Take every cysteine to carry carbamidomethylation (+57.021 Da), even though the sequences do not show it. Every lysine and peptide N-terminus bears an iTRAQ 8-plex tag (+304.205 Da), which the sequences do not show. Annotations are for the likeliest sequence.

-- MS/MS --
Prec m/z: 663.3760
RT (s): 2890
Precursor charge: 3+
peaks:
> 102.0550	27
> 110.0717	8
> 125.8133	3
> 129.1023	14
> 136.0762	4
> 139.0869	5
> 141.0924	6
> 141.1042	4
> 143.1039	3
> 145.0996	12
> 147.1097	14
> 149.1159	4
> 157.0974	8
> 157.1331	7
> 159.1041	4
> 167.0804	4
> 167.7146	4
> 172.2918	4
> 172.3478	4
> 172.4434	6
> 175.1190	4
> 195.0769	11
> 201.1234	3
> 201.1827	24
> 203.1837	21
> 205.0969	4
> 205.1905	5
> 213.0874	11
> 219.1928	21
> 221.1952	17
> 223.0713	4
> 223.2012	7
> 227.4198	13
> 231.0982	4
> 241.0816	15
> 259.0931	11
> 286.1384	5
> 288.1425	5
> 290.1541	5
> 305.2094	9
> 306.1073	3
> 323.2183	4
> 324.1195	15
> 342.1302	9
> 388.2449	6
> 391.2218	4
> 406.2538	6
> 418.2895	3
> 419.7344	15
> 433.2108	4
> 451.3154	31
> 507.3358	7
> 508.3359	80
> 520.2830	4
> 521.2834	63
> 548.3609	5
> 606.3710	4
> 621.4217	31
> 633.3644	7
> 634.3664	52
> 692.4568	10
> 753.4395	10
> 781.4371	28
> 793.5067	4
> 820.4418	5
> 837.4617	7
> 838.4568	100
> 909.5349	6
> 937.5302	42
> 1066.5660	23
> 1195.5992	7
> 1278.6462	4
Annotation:
451.3154  y1 +K
508.3359  y2 +G
621.4217  y3 +I
692.4568  y4 +A
793.5067  y5 +T
406.2538  b1 +T
521.2834  b2 +D
634.3664  b3 +I
781.4371  b4 +F
838.4568  b5 +G
937.5302  b6 +V
1066.5660  b7 +E
1195.5992  b8 +E
388.2449  y5-H2O^2
820.4418  b5-H2O
1278.6462  b9-H2O
606.3710  a3
753.4395  a4
909.5349  a6
129.1023  internal-GV-CO
157.0974  internal-GV
205.0969  internal-FG
213.0874  internal-ET-H2O
231.0982  internal-ET
241.0816  internal-EE-H2O
259.0931  internal-EE
286.1384  internal-GVE
102.0550  immonium E
305.2094  intact tag
Putative IDs:
#1 TDIFGVEETAIGK	almost certain
Mods: only the fixed ones | Elemental formula: C75[13C]14H146N20[15N]2O28 | Precursor error: -1.3 ppm | Matched intensity: 66% | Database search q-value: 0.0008 | Protein match: Splicing factor 3A subunit 1 (SF3A1, A0A452F5T9) | Protein positions: 474-486 | Protein's organism: Capra hircus | Stretches of unproven order: none

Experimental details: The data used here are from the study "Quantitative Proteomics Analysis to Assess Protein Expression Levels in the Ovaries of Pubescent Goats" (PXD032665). The sample derives from Capra hircus. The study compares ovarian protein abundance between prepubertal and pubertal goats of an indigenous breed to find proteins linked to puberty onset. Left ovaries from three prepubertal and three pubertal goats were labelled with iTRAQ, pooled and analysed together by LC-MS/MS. The sample: strain: Anhui white goat; material: ovary; itraq mix: prepubertal and pubertal ovaries. Peptides were generated by digestion with trypsin. MS used: Q Exactive HF.